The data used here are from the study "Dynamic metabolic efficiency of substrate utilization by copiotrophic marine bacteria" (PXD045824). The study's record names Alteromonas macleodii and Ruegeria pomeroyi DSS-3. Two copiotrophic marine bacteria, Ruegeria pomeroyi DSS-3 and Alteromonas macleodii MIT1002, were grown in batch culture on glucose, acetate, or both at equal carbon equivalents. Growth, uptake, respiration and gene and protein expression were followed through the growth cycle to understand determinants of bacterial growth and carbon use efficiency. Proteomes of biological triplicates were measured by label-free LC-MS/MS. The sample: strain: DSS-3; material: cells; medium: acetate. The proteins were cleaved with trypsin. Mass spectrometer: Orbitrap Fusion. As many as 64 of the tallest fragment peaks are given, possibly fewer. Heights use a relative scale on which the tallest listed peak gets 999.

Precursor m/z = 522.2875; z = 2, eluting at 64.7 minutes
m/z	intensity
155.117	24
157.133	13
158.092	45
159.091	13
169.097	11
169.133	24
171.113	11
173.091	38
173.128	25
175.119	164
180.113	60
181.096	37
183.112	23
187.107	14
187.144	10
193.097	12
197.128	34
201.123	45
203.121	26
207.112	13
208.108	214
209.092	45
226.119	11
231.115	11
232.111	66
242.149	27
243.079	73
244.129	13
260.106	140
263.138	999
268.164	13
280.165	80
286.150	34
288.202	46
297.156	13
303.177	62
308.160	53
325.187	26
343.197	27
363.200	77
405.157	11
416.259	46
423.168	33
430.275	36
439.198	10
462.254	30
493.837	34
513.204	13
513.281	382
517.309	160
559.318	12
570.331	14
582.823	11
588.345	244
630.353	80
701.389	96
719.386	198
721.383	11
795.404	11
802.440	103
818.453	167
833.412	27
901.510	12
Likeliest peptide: QPVMATLGAR (confidence 0.99)
Mods: none
Chemical formula: C44H78N14O13S
Bond coverage: 7 of 9
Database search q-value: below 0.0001
Source protein: Medium/long-chain acyl-CoA thioesterase YigI (SPO3603, Q5LMG0)
Location: 25-34
Neutral mass: 1042.560 Da
Residues whose order the peaks leave open: Q1-P2, G8-A9
Fragment assignments: 158.092 is y1-NH3; 169.133 is internal-PV-CO; 171.113 is internal-LG; 173.091 is internal-AT; 175.119 is y1; 197.128 is internal-PV; 203.121 is internal-VM-CO; 208.108 is b2-H2O; 209.092 is b2-NH3; 226.119 is b2; 231.115 is internal-VM; 242.149 is internal-LGA; 286.150 is y3-NH3; 303.177 is y3; 308.160 is b3-NH3; 325.187 is b3; 343.197 is internal-ATLG; 416.259 is y4; 439.198 is b4-NH3; 513.281 is precursor-H2O^2+; 517.309 is y5; 570.331 is y6-H2O; 588.345 is y6; 719.386 is y7; 818.453 is y8